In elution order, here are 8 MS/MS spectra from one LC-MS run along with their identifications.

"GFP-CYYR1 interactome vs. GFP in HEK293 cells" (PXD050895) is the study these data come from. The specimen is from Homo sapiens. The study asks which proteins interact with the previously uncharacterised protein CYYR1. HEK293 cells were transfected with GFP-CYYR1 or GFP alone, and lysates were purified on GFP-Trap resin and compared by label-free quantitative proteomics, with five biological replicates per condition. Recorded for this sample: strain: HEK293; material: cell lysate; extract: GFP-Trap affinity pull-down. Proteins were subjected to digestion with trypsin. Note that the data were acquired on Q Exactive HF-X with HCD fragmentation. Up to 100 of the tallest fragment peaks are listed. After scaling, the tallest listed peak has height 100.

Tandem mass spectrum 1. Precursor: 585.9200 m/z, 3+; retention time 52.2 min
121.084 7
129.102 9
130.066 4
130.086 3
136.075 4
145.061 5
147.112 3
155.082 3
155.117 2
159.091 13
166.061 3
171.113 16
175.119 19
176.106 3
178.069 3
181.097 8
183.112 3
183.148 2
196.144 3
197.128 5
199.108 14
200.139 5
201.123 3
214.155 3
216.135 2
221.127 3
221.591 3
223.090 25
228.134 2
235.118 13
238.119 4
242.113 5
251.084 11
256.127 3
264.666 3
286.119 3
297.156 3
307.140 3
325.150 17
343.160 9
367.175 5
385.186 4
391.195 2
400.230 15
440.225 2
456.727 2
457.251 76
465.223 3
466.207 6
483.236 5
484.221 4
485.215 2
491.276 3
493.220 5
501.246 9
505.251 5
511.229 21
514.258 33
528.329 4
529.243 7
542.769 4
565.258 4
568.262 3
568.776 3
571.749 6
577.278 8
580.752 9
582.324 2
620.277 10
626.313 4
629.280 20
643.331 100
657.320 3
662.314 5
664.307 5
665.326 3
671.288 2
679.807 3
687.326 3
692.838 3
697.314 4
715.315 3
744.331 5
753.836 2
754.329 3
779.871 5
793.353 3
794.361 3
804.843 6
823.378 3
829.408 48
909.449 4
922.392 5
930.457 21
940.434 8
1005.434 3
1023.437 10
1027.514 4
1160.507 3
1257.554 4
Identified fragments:
ion	m/z
y1 +R	175.119
y3 +SE	391.195
y6 +GCL	664.307
y7 +E	793.353
y8 +E	922.392
y9 +T	1023.437
y10 +H	1160.507
y10++	580.752
y11 +P	1257.554
y11++	629.280
y12++ +T	679.807
y14++ +CF	804.843
b2 +FC	251.084
y9-H2O	1005.434
y10-H2O++	571.749
y11-H2O++	620.277
y12-NH3++	671.288
y13-H2O++	744.331
a2	223.090
Sequences that fit: {"FCFTPHTEEGCLSER": 0.99}
Further peaks fit a co-eluting peptide: SGPTWWGPQR [z=2] - b2 145.061, b3 242.113, b4 343.160, y3 400.230, y4 457.251, b5 529.243, y5 643.331, b6 715.315, y6 829.408, y7 930.457, y8 1027.514

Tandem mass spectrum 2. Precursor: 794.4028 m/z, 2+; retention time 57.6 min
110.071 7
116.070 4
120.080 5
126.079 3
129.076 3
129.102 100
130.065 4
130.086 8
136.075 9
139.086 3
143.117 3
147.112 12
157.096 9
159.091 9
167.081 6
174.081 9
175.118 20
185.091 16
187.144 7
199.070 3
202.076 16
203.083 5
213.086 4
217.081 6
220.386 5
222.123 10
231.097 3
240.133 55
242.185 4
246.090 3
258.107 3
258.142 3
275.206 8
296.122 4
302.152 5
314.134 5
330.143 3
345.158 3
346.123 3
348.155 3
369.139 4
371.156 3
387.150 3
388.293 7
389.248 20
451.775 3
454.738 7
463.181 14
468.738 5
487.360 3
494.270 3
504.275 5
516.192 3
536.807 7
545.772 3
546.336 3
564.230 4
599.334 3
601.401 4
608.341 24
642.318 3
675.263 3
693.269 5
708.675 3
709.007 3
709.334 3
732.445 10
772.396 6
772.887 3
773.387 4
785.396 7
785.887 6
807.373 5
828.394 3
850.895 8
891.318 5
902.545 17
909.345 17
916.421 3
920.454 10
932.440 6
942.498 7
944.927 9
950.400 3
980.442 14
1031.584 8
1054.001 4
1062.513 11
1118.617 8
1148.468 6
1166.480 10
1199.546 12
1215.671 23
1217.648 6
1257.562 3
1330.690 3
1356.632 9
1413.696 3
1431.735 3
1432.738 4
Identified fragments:
ion	m/z
y1 +R	175.118
y3 +TL	389.248
y4 +D	504.275
y9++	536.807
y11 +EE	1330.690
b3 +[Acetyl]-AGS	258.107
b4 +E	387.150
b5 +E	516.192
b11	1199.546
y6-NH3	772.396
y8-NH3	942.498
b4-H2O	369.139
prec-H2O++	785.396
prec-NH3++	785.887
Sequences that fit: {"[Acetyl]-AGSEELGLREDTLR": 0.90}
Further peaks fit a co-eluting peptide: EKPSYDTETDPSEGLMNVLKK [z=3] - y1 147.112, b2 258.142, y2 275.206, y3 388.293, y4 487.360, y5 601.401, y6 732.445, y8 902.545, b8 950.400, y9 1031.584, y10 1118.617, b10 1166.480, y11 1215.671

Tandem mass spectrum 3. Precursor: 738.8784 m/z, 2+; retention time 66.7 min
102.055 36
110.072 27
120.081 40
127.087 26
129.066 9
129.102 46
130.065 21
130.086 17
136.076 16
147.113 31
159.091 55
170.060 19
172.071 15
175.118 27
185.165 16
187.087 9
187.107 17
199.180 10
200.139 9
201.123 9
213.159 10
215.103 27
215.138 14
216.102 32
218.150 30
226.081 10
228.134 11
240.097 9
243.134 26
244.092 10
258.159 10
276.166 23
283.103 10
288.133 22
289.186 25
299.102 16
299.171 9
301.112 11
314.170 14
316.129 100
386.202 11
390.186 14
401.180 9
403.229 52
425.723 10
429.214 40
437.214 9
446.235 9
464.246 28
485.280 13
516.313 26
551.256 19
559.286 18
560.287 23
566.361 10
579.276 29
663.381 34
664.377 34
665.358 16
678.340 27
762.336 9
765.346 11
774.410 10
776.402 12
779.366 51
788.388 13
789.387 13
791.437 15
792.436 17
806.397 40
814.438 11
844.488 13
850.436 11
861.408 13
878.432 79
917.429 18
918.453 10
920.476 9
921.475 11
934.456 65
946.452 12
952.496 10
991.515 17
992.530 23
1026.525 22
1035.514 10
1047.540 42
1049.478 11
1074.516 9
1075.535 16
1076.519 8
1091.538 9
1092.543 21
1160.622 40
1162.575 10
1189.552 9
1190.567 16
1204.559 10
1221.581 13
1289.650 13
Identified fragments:
ion	m/z
y1 +R	175.118
y2 +T	276.166
y4 +TS	464.246
y5 +D	579.276
y6 +V	678.340
y7 +Q	806.397
y8 +Q	934.456
y9 +L	1047.540
y10 +L	1160.622
b2 +WE	316.129
b3 +L	429.214
y2-H2O	258.159
y4-H2O	446.235
y7-H2O	788.388
y8-NH3	917.429
a2	288.133
imm. E	102.055
imm. W	159.091
y7-H2O isotope	789.387
Sequences that fit: {"WELLQQVDTSTR picked at isotope +1": 0.90}
Further peaks fit a co-eluting peptide: LGEHNIDVLEGNEQFINAAK [z=3] - y1 147.113, y2 218.150, y3 289.186, y4 403.229, b4 437.214, y5 516.313, b5 551.256, y6 663.381, b7 779.366, y7 791.437, b8 878.432, y8 920.476, b9 991.515, y10 1091.538

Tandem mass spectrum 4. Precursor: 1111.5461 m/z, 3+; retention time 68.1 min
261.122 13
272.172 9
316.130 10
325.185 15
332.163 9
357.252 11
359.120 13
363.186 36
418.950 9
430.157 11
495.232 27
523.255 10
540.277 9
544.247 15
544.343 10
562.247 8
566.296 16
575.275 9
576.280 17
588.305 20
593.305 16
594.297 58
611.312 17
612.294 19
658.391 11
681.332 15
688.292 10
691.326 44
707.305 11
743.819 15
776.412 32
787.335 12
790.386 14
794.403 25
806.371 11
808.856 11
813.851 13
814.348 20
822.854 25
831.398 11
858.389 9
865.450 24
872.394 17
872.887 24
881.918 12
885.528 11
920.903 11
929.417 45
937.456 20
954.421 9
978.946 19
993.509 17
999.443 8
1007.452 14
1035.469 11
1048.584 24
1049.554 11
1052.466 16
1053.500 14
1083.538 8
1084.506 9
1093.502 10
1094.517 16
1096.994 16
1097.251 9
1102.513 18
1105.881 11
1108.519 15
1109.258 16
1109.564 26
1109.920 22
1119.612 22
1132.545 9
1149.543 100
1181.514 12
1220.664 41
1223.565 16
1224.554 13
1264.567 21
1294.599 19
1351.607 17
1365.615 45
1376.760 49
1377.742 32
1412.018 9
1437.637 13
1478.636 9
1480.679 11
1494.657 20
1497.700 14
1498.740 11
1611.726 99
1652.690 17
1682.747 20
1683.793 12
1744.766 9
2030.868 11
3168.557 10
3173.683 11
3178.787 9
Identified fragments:
ion	m/z
y5	544.343
y6 +N	658.391
y8 +NI	885.528
y9 +Y	1048.584
y10 +A	1119.612
y11 +T	1220.664
y13 +GV	1376.760
b14++	743.819
b15++ +S	787.335
b16++ +A	822.854
b17++ +V	872.394
b18++ +N	929.417
b19++ +V	978.946
b20++ +G	1007.452
b24++	1224.554
b16-H2O++	813.851
b16-NH3++	814.348
b18-NH3++	920.903
b31-H2O	3168.557
prec-NH3+++	1105.881
Sequences that fit: {"YGYNAGEATHHAVDSAVNVGVTAYNINNIGIK": 0.90}

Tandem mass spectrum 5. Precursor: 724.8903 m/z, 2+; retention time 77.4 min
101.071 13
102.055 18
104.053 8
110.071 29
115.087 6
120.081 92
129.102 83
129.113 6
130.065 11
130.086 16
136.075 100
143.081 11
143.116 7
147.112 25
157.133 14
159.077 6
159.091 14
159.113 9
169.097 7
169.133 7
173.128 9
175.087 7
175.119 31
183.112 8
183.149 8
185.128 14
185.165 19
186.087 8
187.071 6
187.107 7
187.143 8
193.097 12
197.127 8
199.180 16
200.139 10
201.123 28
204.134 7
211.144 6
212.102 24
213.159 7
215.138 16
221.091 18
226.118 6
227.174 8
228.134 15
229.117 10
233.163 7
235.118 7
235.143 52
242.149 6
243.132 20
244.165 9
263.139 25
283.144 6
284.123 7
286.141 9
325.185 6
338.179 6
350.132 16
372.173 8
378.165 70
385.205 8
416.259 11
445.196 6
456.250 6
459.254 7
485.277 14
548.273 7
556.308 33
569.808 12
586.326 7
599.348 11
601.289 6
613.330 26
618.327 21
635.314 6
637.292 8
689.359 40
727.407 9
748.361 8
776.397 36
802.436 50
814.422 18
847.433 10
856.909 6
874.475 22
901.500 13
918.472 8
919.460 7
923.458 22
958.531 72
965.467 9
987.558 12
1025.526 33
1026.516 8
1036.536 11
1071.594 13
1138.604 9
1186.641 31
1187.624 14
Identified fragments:
ion	m/z
y1 +R	175.119
y3 +LQ	416.259
y5 +SD	618.327
y6 +A	689.359
y7 +L	802.436
y8 +V	901.500
y9 +G	958.531
y11 +DI	1186.641
b2 +YV	263.139
b3 +D	378.165
b5 +IG	548.273
y5-NH3	601.289
a2	235.143
int. DIG	286.141
int. VDIG	385.205
imm. Q	101.071
imm. R	129.113
imm. Y	136.075
Sequences that fit: {"YVDIGVLASDLQR": 0.99}
Further peaks fit a co-eluting peptide: GYELLFQPEVVR [z=2] - b2 221.091, b3 350.132, y5 599.348, y6 727.407, y7 874.475, y8 987.558

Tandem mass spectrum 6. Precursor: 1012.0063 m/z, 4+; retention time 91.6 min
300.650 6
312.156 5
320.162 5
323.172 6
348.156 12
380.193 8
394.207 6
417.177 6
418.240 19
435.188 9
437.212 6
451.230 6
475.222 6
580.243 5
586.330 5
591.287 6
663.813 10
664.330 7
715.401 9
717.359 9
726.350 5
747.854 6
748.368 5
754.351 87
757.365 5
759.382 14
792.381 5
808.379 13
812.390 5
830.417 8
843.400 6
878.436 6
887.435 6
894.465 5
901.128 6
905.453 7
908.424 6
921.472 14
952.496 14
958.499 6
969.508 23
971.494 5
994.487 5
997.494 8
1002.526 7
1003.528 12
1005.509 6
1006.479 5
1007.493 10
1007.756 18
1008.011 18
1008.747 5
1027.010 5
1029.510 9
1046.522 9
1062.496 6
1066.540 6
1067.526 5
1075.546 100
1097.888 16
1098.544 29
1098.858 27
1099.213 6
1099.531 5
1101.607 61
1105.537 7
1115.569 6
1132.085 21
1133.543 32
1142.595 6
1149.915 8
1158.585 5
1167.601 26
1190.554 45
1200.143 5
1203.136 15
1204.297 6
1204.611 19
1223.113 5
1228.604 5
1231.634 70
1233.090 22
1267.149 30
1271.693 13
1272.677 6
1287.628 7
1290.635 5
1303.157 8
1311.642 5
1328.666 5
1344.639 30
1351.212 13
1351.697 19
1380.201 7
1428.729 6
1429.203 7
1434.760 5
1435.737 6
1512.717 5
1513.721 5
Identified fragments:
ion	m/z
y3 +KDR	418.240
y15++	969.508
y16++ +D	1027.010
y17++ +P	1075.546
y17+++	717.359
y18++ +L	1132.085
y19++ +A	1167.601
y20++ +A	1203.136
y21++ +G	1231.634
y22++ +A	1267.149
y24++ +PA	1351.212
y24+++	901.128
y26+++ +PG	952.496
y27+++ +G	971.494
y30+++ +PGA	1046.522
y32+++ +PG	1097.888
y33+++ +R	1149.915
y34+++ +Y	1204.297
b3 +[Acetyl]-AAY	348.156
b4 +S	435.188
b6 +YR	754.351
b8 +PG	908.424
b10 +PG	1062.496
b11 +A	1133.543
b12 +G	1190.554
b13 +P	1287.628
b14 +G	1344.639
b16 +PA	1512.717
b17++ +A	792.381
y17-H2O++	1066.540
y19-H2O++	1158.585
y21-NH3++	1223.113
b4-H2O	417.177
b5-H2O	580.243
b14-H2O++	663.813
b16-H2O++	747.854
b18-NH3++	812.390
a3	320.162
a11	1105.537
prec-H2O++++	1007.493
prec-NH3++++	1007.756
int. PGPA	323.172
int. PGPGA	380.193
int. PGPAA	394.207
int. PGPGAG	437.212
int. PGPAAG	451.230
prec-NH3++++ isotope	1008.011
b16 isotope	1513.721
Sequences that fit: {"[Acetyl]-AAYSYRPGPGAGPGPAAGAALPDQSFLWNVFQRVDKDR": 0.99}

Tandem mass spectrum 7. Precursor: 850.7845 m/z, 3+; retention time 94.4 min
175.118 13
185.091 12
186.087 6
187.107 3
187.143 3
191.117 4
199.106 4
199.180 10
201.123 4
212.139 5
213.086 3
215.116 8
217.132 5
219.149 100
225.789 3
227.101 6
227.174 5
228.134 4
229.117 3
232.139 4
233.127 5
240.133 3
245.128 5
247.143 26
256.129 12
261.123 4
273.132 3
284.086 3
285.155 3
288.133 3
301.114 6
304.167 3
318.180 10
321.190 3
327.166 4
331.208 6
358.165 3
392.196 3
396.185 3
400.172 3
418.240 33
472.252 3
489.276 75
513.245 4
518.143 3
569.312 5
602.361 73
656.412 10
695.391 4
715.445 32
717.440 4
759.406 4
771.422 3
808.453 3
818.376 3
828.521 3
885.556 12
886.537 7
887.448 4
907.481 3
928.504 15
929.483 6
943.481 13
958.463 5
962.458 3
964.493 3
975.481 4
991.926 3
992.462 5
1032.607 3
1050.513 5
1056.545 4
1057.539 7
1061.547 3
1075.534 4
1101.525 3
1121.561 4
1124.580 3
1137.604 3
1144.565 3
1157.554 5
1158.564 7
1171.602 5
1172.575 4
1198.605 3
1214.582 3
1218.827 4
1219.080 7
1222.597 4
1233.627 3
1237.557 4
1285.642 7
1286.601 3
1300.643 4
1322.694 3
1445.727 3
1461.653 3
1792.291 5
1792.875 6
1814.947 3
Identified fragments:
ion	m/z
y1 +R	175.118
y6	656.412
y7 +D	771.422
y9 +GD	943.481
y9++	472.252
y11 +DL	1171.602
y12 +E	1300.643
y17++	928.504
b7	695.391
b8 +L	808.453
b11 +LDT	1137.604
b11++	569.312
Sequences that fit: {"LRPSPGSLLDTIEDLGDDPALSLR": 0.90}

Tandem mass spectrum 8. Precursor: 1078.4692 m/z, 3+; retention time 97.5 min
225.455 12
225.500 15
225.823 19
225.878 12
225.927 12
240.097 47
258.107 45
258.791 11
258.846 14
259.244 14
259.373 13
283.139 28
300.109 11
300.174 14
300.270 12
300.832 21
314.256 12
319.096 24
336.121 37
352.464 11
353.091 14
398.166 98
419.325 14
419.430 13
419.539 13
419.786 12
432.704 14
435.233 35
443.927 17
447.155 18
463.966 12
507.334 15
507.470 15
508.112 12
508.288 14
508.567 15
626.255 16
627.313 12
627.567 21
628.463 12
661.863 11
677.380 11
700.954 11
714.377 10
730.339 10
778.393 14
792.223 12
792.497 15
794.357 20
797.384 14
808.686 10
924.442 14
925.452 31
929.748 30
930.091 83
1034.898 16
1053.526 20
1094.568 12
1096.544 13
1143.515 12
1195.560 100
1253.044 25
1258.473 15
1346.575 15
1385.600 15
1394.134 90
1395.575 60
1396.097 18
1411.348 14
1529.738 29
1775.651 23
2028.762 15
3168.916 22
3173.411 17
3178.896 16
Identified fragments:
ion	m/z
y3 +PYR	435.233
y6 +QSQ	778.393
y7 +F	925.452
y20++	1195.560
y21++ +D	1253.044
y24++ +PGQ	1394.134
b2 +[Acetyl]-M[Oxidation]E	319.096
b3 +Q	447.155
y24-NH3++	1385.600
int. QPG	283.139
int. PGQD	398.166
Sequences that fit: {"[Acetyl]-M[Oxidation]EQPGQDPTSDDVMDSFLEKFQSQPYR": 0.90}